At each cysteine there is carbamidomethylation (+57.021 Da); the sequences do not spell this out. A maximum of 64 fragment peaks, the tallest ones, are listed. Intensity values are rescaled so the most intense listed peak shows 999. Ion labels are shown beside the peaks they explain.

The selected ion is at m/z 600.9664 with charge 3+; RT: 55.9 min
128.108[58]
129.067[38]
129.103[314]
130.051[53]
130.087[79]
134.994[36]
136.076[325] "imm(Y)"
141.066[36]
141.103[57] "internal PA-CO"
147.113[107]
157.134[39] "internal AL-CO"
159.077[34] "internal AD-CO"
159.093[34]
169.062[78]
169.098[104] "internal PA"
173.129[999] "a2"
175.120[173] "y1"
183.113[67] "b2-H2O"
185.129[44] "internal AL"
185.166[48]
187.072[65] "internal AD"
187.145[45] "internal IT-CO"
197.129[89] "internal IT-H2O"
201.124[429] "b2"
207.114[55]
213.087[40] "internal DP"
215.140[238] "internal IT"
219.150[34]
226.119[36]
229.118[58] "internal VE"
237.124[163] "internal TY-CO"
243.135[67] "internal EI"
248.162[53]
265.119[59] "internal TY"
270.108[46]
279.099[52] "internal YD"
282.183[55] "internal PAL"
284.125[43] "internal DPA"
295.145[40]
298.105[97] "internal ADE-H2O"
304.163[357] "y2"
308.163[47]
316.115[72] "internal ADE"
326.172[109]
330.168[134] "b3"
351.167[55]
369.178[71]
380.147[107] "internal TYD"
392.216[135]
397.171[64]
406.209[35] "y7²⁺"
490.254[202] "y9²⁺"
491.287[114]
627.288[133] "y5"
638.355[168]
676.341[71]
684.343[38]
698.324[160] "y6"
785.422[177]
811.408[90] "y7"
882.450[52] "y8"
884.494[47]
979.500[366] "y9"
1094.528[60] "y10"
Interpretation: TVEITYDPALAHADER - 99%
Mods: none
Formula: C78H121N21O28
Monoisotopic mass: 1799.8690 Da
Mass error: +4.6 ppm
Share of listed intensity explained: 69%
From protein: Uncharacterized protein (KsCSTR_22530, Q1Q3E3)
Location: 187-202
Organism: Kuenenia stuttgartiensis

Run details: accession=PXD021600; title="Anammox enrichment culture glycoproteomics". The study covers Candidatus Kuenenia stuttgartensis and Candidatus Brocadia sapporoensis. Sample details: material: enrichment culture biomass. For digestion, trypsin was used. Run on Q Exactive, fragmented with HCD.